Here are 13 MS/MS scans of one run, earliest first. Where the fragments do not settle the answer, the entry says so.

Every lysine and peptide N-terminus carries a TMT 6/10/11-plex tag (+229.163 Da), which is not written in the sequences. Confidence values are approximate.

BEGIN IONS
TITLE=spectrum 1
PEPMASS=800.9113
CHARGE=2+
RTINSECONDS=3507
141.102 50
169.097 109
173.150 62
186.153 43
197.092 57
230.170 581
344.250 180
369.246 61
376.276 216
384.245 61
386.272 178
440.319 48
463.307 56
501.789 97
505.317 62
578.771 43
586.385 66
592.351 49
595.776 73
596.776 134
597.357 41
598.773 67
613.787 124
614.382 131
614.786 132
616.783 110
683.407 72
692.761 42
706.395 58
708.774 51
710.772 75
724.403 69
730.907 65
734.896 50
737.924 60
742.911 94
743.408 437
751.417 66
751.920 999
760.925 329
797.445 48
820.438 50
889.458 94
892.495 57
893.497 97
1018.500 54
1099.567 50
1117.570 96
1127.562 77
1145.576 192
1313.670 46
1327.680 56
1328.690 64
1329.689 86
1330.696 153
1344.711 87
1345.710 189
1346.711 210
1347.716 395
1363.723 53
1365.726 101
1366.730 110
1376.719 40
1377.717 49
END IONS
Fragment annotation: intact tag 230.170, y1 376.276, b1 386.272, y2 505.317, a3 586.385, y3 592.351, b3-NH3 597.357, b3 614.382, b4-H3PO4 683.407, y4 706.395, prec-H3PO4++ 751.920, b5-H3PO4 797.445, y5 820.438, y6-H3PO4 889.458, y7-H3PO4 1018.500, y8-H3PO4 1117.570, b8-H3PO4 1127.562
Peptide matches:
1) RVES[Phospho]NNSEK - high, 99%
Precursor mass error: +3.6 ppm | Neutral mass: 1599.808 Da

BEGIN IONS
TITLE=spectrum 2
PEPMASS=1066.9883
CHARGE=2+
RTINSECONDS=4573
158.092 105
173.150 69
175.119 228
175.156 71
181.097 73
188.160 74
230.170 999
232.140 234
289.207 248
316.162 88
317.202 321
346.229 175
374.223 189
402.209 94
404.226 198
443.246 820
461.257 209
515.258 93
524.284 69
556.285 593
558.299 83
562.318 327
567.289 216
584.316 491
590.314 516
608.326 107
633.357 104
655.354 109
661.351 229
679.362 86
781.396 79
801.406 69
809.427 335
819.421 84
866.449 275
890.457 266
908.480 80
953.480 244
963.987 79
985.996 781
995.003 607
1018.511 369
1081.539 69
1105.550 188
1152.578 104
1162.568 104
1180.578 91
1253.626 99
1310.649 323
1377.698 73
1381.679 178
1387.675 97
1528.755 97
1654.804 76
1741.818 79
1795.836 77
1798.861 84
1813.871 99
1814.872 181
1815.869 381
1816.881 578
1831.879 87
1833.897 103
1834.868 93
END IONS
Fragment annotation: y1-NH3 158.092, y1 175.119, intact tag 230.170, y2 232.140, a1 289.207, y3-NH3 316.162, b1 317.202, a2 346.229, b2 374.223, y4 404.226, b3-H2O 443.246, b3 461.257, y6-CH4SO 584.316, b4-H2O 590.314, b4 608.326, y7-CH4SO 655.354, b5-H2O 661.351, b5 679.362, y9-CH4SO 809.427, b7-H3PO4 819.421, y10-CH4SO 866.449, b8-H3PO4 890.457, y11-CH4SO 953.480, b9-H3PO4 1018.511, y12-CH4SO 1081.539, b10-H3PO4 1105.550, y13-CH4SO 1152.578, b11-H3PO4 1162.568, b14-H3PO4 1387.675
Peptide matches:
1) SGSFAGT[Phospho]AQSGPGAPM[Oxidation]ATGR - low, 55%
2) SGSFAGTAQS[Phospho]GPGAPM[Oxidation]ATGR - low, 45%
The site of the modification is ambiguous.
Neutral mass: 2131.962 Da

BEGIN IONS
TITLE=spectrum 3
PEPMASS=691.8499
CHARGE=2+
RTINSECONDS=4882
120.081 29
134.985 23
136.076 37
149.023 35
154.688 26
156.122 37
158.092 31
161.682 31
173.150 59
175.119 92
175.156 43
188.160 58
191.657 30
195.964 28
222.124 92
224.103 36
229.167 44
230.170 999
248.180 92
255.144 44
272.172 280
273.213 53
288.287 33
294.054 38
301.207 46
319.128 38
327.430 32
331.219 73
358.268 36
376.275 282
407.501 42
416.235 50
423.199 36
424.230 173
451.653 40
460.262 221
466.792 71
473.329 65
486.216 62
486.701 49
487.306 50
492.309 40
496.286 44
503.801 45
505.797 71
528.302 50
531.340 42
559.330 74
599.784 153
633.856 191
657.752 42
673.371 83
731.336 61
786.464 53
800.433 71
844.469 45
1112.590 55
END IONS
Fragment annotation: y1-NH3 158.092, y1 175.119, intact tag 230.170, y2-NH3 255.144, y2 272.172, b1 331.219, b2 460.262, a3 531.340, b3 559.330, b4 673.371, b5 786.464
Peptide matches:
1) TEVNLGTS[Phospho]PR - fairly high, 85%
2) TEVNLGT[Phospho]SPR - very low, 10%
The site of the modification is ambiguous.
Precursor mass error: +3.4 ppm | Neutral mass: 1381.685 Da

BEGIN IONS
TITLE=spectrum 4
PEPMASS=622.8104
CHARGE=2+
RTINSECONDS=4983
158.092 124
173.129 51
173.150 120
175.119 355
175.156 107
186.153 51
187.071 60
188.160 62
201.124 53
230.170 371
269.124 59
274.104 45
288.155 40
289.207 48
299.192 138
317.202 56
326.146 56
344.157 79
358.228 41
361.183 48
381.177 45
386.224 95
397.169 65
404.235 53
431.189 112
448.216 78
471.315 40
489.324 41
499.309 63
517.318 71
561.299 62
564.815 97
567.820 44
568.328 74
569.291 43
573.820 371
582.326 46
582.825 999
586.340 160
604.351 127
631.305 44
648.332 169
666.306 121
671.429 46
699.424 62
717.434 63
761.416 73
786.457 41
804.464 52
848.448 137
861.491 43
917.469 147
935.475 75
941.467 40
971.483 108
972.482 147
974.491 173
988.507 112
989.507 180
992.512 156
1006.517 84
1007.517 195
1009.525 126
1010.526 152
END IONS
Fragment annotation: y1-NH3 158.092, y1 175.119, intact tag 230.170, SGE internal 274.104, SIS internal 288.155, y3-NH3 344.157, y3 361.183, b2-H3PO4 386.224, b1 397.169, y4-NH3 431.189, y4 448.216, b3-H3PO4 499.309, y5 561.299, a3 569.291, prec-H3PO4++ 573.820, b4-H3PO4 586.340, y6-NH3 631.305, y6 648.332, b4-H2O 666.306, b5-H3PO4 699.424, y7 761.416, b6-H3PO4 786.457, y8 848.448
Peptide matches:
1) S[Phospho]SISLSGER - fairly high, 95%
Precursor mass error: +4.0 ppm | Neutral mass: 1243.606 Da

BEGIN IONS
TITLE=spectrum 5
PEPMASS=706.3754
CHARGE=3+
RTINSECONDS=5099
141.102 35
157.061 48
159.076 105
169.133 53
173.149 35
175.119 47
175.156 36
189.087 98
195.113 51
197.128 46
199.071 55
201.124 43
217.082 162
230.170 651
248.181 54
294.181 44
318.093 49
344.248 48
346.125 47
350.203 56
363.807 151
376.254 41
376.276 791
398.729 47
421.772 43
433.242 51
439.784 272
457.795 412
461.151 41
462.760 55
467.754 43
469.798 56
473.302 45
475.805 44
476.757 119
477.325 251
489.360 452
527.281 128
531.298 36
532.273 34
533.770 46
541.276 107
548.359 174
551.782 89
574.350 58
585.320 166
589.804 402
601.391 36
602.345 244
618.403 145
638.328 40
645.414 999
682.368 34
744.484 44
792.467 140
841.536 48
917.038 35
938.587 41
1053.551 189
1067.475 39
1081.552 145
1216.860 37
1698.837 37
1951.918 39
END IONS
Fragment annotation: PV-CO internal 169.133, SE-CO internal 189.087, PP internal 195.113, PV internal 197.128, SE-H2O internal 199.071, SE internal 217.082, intact tag 230.170, PPV internal 294.181, b4++ 350.203, y1 376.276, b5++ 398.729, b6-H3PO4++ 433.242, y7++ 469.798, b2 473.302, b7-H3PO4++ 476.757, y2 477.325, b8-H3PO4++ 541.276, y3 548.359, a3 574.350, b3-NH3 585.320, b9-H3PO4++ 589.804, b3 602.345, b10-H3PO4++ 638.328, y4 645.414, b4-NH3 682.368, y5 744.484, y6 841.536, y7 938.587, b8-H3PO4 1081.552
Peptide matches:
1) RSEPPS[Phospho]SEPPVPATK - fairly high, 85%
2) RSEPPSS[Phospho]EPPVPATK - very low, 15%
The site of the modification is ambiguous.
Precursor mass error: +3.4 ppm | Neutral mass: 2116.104 Da

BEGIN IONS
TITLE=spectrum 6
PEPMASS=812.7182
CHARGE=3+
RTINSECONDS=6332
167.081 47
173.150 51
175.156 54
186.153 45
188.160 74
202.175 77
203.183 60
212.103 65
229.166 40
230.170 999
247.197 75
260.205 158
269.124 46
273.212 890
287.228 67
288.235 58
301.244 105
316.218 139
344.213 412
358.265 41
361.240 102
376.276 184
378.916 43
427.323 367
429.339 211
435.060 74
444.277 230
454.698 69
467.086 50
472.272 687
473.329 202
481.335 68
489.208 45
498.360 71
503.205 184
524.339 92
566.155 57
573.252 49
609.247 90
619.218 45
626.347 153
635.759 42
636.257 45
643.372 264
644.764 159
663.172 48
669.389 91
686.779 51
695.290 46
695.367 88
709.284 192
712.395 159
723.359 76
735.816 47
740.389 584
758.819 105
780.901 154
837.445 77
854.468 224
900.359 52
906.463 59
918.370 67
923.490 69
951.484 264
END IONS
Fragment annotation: intact tag 230.170, a1 316.218, b1 344.213, y1-H2O 358.265, y1 376.276, a2 444.277, b2 472.272, b4 626.347, b5-H2O 723.359
Peptide matches:
1) NQPGDS[Phospho]SSFMAMQEQLK - low, 55%
2) NQPGDSS[Phospho]SFMAMQEQLK - very low, 20%
3) NQPGDSSS[Phospho]FMAMQEQLK - very low, 10%
The site of the modification is ambiguous.
Source protein: Arabidopsis retrotransposon Orf1 C-terminal domain-containing protein (AXX17_ATUG01070, A0A178U679) | Location: 137-153 | Species: Arabidopsis thaliana | Neutral mass: 2435.133 Da

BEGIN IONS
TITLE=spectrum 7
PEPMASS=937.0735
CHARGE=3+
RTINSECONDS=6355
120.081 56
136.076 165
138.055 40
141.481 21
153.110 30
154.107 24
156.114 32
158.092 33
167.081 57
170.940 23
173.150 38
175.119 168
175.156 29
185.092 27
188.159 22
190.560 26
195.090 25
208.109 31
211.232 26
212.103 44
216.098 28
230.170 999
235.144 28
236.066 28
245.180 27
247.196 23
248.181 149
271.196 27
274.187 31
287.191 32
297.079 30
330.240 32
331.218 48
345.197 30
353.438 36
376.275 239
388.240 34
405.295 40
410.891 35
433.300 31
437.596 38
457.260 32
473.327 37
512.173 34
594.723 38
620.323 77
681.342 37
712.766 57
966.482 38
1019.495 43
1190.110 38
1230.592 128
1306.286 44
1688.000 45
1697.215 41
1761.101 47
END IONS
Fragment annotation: F immonium 120.081, Y immonium 136.076, y1-NH3 158.092, y1 175.119, intact tag 230.170, y2 274.187, b1 287.191, b2 388.240, b3-H3PO4 457.260, b4-H3PO4 620.323, y9 1019.495, y11 1230.592
Peptide matches:
1) GTS[Phospho]YSESNNNTDPNSGGYFAYVR - low, 50%
2) GTSYS[Phospho]ESNNNTDPNSGGYFAYVR - very low, 15%
3) GTSYSES[Phospho]NNNTDPNSGGYFAYVR - very low, 10%
4) GTSYSESNNNT[Phospho]DPNSGGYFAYVR - very low, 10%
The site of the modification is ambiguous.
Neutral mass: 2808.199 Da

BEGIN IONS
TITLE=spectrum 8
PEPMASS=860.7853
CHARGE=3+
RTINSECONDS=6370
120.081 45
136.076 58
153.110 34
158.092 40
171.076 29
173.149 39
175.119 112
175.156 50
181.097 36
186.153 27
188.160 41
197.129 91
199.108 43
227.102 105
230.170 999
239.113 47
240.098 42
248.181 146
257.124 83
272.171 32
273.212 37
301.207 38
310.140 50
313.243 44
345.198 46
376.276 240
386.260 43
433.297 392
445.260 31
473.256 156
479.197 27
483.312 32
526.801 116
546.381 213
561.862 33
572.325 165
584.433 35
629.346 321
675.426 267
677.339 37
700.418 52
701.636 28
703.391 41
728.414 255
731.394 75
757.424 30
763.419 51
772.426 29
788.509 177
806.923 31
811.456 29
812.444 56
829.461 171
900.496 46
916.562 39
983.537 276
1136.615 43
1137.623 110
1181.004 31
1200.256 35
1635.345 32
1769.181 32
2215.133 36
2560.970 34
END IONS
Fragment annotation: PE-CO internal 199.108, PE internal 227.102, intact tag 230.170, QQ internal 257.124, b1 345.198, y1 376.276, y2 433.297, a2 445.260, b2 473.256, y3 546.381, b3 572.325, b4 629.346, y4 675.426, a5 700.418, b5 728.414, y5 788.509, b6-H2O 811.456, b6 829.461, b7 900.496, y6 916.562, b8-H3PO4 983.537
Peptide matches:
1) DQVGVTAT[Phospho]PETQQQIELGK - fairly high, 90%
2) DQVGVTATPET[Phospho]QQQIELGK - very low, 5%
The site of the modification is ambiguous.
Precursor mass error: +3.5 ppm | Source protein: Protein MAIN-LIKE 2 (At2g04865, F4IFD0) | Location: 472-490 | Species: Arabidopsis thaliana | Neutral mass: 2579.334 Da

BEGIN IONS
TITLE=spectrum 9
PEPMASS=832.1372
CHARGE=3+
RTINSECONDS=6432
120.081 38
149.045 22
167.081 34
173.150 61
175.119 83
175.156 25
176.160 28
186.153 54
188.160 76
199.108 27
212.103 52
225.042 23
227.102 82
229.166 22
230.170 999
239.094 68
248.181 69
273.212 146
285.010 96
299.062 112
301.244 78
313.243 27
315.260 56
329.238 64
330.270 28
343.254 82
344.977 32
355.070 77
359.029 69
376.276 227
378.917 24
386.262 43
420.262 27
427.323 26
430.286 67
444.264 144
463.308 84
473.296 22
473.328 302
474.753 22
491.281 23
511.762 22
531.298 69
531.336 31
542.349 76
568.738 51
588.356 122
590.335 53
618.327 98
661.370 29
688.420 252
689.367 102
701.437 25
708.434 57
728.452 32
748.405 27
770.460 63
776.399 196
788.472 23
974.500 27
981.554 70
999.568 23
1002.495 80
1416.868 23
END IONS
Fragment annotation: intact tag 230.170, a1 315.260, b1 343.254, y1 376.276, b2 430.286, y2 463.308, b3 531.336, b4 588.356, y4 688.420, b5 701.437, y9++ 708.434, PATTK internal 728.452, b6-H3PO4 770.460, b8-H3PO4 981.554
Peptide matches:
1) LSTGLS[Phospho]PNPATTKPQSK - medium, 75%
2) LSTGLSPNPAT[Phospho]TKPQSK - very low, 15%
3) LSTGLSPNPATT[Phospho]KPQSK - very low, 10%
The site of the modification is ambiguous.
Neutral mass: 2493.390 Da

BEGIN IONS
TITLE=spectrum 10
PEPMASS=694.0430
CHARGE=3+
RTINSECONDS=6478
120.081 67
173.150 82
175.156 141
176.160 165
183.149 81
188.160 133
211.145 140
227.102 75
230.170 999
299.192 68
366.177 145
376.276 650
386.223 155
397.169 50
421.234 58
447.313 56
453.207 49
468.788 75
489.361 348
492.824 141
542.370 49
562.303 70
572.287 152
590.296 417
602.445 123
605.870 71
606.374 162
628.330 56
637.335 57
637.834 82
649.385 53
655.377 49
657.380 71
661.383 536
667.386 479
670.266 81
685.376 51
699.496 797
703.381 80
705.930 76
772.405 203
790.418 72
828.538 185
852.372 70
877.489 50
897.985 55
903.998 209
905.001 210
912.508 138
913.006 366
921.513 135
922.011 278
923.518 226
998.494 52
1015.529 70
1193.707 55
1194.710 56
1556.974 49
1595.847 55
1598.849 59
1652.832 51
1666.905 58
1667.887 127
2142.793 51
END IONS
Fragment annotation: intact tag 230.170, y1 376.276, b2-H3PO4 386.223, b1 397.169, y2 489.361, y6++ 492.824, b4-H3PO4 572.287, y3 602.445, y8++ 605.870, y9++ 649.385, prec-H3PO4+++ 661.383, b4 670.266, b5-H3PO4 685.376, y4 699.496, y10++ 705.930, b6-H3PO4 772.405, y5 828.538, b6-H2O 852.372, b8-H3PO4 998.494, y8-NH3 1193.707, y8-NH3 iso1 1194.710
Peptide matches:
1) S[Phospho]SGEISPEREPLIK - fairly high, 95%
Precursor mass error: +2.5 ppm | Neutral mass: 2079.107 Da

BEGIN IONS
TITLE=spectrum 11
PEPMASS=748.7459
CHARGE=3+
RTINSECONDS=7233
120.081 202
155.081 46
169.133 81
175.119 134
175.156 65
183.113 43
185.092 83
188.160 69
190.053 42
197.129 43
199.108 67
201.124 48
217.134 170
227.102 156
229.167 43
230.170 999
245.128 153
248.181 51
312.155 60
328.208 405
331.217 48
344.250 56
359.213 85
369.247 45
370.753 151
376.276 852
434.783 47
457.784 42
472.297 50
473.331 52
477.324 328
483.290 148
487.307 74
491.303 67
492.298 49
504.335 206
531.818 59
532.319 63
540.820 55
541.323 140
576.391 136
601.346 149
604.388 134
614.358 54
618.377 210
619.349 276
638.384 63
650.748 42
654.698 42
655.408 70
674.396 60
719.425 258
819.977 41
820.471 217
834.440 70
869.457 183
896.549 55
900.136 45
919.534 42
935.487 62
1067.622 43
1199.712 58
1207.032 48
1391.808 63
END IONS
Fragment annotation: F immonium 120.081, intact tag 230.170, b4-H3PO4++ 328.208, y1 376.276, y2-NH3 487.307, b7-H3PO4++ 492.298, y2 504.335, b8-H3PO4++ 540.820, y3-NH3 601.346, b9-H3PO4++ 614.358, y3 618.377, b4-H3PO4 655.408, y4 719.425, y5 820.471, b6-H3PO4 896.549, y6 919.534
Peptide matches:
1) RLSS[Phospho]LQSPFVTTNQK - low, 60%
2) RLSSLQS[Phospho]PFVTTNQK - very low, 30%
3) RLS[Phospho]SLQSPFVTTNQK - very low, 5%
The site of the modification is ambiguous.
Source protein: Transmembrane protein (At2g35470, A0A178VR18) | Location: 57-71 | Species: Arabidopsis thaliana | Neutral mass: 2243.216 Da

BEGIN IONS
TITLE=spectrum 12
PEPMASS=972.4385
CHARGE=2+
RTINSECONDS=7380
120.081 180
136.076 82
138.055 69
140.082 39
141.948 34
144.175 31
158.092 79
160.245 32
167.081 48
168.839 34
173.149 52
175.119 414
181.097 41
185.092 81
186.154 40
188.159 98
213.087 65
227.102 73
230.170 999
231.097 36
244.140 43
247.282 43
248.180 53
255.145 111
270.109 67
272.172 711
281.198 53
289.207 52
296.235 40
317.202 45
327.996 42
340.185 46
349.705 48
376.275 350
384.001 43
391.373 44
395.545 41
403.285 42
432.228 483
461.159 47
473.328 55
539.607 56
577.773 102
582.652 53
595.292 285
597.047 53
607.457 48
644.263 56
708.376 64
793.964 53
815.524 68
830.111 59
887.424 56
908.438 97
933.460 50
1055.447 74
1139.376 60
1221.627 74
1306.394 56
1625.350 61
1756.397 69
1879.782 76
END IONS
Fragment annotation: F immonium 120.081, Y immonium 136.076, y1-NH3 158.092, y1 175.119, intact tag 230.170, y2-NH3 255.145, y2 272.172, a1 289.207, b1 317.202, b2 432.228, b3 595.292, b4 708.376
Peptide matches:
1) SDYIT[Phospho]EGSSFFEPR - very low, 30%
2) SDYITEGS[Phospho]SFFEPR - very low, 30%
3) SDYITEGSS[Phospho]FFEPR - very low, 30%
The site of the modification is ambiguous.
Neutral mass: 1942.862 Da

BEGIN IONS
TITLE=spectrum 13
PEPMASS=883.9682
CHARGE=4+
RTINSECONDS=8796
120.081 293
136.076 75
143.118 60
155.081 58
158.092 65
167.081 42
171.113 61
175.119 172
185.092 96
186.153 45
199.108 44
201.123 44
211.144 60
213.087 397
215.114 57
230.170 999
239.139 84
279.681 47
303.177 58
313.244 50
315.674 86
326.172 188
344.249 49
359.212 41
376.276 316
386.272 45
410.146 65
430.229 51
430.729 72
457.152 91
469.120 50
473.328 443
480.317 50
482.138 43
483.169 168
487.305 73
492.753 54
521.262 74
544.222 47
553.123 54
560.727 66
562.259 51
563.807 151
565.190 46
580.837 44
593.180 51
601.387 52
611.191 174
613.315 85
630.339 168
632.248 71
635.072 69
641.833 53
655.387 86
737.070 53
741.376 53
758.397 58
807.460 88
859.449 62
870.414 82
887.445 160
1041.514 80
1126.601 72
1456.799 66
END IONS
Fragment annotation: intact tag 230.170, b3++ 315.674, PDL internal 326.172, y1 376.276, b1 386.272, y2 473.328, y4++ 480.317, b6++ 492.753, b7++ 521.262, b3-NH3 613.315, b3 630.339, b9++ 641.833, b4-NH3 741.376, b4 758.397, y10-H3PO4++ 807.460, a5 859.449, b5-NH3 870.414, b5 887.445, b7 1041.514
Peptide matches:
1) REDQEPGLQTPDLILS[Phospho]EVEDEKPK - low, 60%
2) REDQEPGLQT[Phospho]PDLILSEVEDEKPK - very low, 30%
The site of the modification is ambiguous.
Source protein: (thale cress) hypothetical protein (At5g14120, A0A178UJV5) | Location: 286-309 | Species: Arabidopsis thaliana | Neutral mass: 3531.844 Da

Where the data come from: Origin (species): Arabidopsis thaliana. Sample conditions: material: leaf thylakoid membrane; extract: phosphopeptides (Fe3+-NTA IMAC enrichment); fraction: 03. The proteins had been digested by trypsin. The instrument used was Q Exactive.